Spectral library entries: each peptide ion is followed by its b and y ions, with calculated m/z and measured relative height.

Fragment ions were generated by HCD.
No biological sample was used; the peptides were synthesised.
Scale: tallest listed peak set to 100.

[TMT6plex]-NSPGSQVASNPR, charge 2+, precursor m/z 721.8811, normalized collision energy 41
175.119	24	y1
272.172	58	y2
344.213	100	b1
386.215	13	y3
431.245	86	b2
473.247	12	y4
544.284	14	y5
585.319	22	b4
643.352	11	y6
672.351	25	b5
800.410	99	b6
858.443	10	y8
899.478	36	b7
915.464	22	y9
970.516	16	b8
1012.517	100	y10
1099.549	39	y11
1171.590	14	b10

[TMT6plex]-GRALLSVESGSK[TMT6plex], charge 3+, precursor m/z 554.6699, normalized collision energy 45
222.150	44	b2++
232.158	4	y2++
257.669	15	b3++
287.192	9	b1
314.211	22	b4++
370.753	16	b5++
376.276	68	y1
414.269	52	b6++
443.293	13	b2
463.308	48	y2
463.803	15	b7++
514.330	34	b3
520.329	62	y3
528.324	27	b8++
571.840	6	b9++
607.361	100	y4
627.414	20	b4
643.867	9	b11++
736.404	48	y5
740.498	13	b5
827.530	28	b6
835.472	10	y6
922.504	12	y7
1035.588	5	y8
1055.641	10	b8
1199.695	4	b10
1286.727	4	b11

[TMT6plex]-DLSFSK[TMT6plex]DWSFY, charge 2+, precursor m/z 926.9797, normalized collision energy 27
345.197	8	b1
458.281	8	b2
545.313	7	b3
568.839	6	b6++
626.353	100	b7++
692.382	4	b4
719.393	27	b8++
762.909	45	b9++
779.414	5	b5
836.443	60	b10++
1074.546	4	y6
1161.578	8	y7
1251.698	8	b7
1308.646	5	y8
1395.678	9	y9
1508.762	14	y10

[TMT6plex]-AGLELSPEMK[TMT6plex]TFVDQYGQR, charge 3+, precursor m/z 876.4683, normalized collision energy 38
120.081	7	imm(F)
175.119	32	y1
301.207	29	b1
358.229	15	b2
471.313	21	b3
523.262	8	y4
600.355	44	b4
651.321	100	y5
713.440	30	b5
757.936	10	b10++
766.348	13	y6
800.472	39	b6
865.416	12	y7
881.994	15	b12++
914.467	18	y13++
931.529	10	b13++
957.983	18	y14++
989.042	36	b14++
1014.525	10	y15++
1026.567	12	b8
1053.071	15	b15++
1113.532	15	y9
1164.099	13	y18++